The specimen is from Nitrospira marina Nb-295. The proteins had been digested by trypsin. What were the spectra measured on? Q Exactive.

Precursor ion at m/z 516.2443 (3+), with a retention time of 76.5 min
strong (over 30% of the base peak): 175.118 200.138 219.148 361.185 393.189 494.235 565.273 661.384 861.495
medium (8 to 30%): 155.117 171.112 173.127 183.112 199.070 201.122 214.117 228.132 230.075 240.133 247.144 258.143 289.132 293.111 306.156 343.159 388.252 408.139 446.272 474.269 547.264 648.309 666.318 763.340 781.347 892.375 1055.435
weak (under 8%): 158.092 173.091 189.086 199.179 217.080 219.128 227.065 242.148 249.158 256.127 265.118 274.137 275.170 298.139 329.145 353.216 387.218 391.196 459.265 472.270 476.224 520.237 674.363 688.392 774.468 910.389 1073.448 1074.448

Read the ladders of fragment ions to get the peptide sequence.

The precursor ion at m/z 516.2443 carries charge 3+, so its neutral mass is 1545.711 Da.

y ladder, read from the C-terminal end, beginning with water plus a proton (19.018):
y1 175.118: +156.100 = R
y2 306.156: +131.038 = M
y3 393.189: +87.033 = S
y4 494.235: +101.046 = T
y5 565.273: +71.038 = A
y6 666.318: +101.045 = T
y7 781.347: +115.029 = D
y8 910.389: +129.042 = E
y9 1073.448: +163.059 = Y
Beyond the last y ion, up to the whole peptide (MH+): 473.27 = an open gap

From a start of one proton (1.007), the b ions read from the N-terminal end:
b2 247.144: +246.137 = a gap (could be F + V, in either order)
b3 361.185: +114.041 = N
b4 474.269: +113.084 = L/I

These steps get as far as <246.137>NLYEDTATSMR, leaving the gaps open. I and L are not distinguished.

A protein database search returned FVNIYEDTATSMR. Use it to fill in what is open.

FV accounts for the 246.137 gap (calc. 246.137).
Its calculated mass is 1545.713 Da, and the precursor gives 1545.711.

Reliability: 99%
Peaks accounted for:
175.118  y1+
306.156  y2+
393.189  y3+
494.235  y4+
565.273  y5+
666.318  y6+
781.347  y7+
910.389  y8+
1073.448  y9+
247.144  b2+
361.185  b3+
474.269  b4+
158.092  y1-NH3+
289.132  y2-NH3+
476.224  y4-H2O+
547.264  y5-H2O+
274.137  y5-H2O++
648.309  y6-H2O+
763.340  y7-H2O+
892.375  y8-H2O+
1055.435  y9-H2O+
219.148  a2+
446.272  a4+
173.091  internal-TA
189.086  internal-TS
199.070  internal-DT-H2O
200.138  internal-NI-CO
214.117  internal-VN
217.080  internal-DT
228.132  internal-NI
265.118  internal-YE-CO
293.111  internal-YE
391.196  internal-NIY
408.139  internal-YED
520.237  internal-NIYE
1074.448  y9+ iso1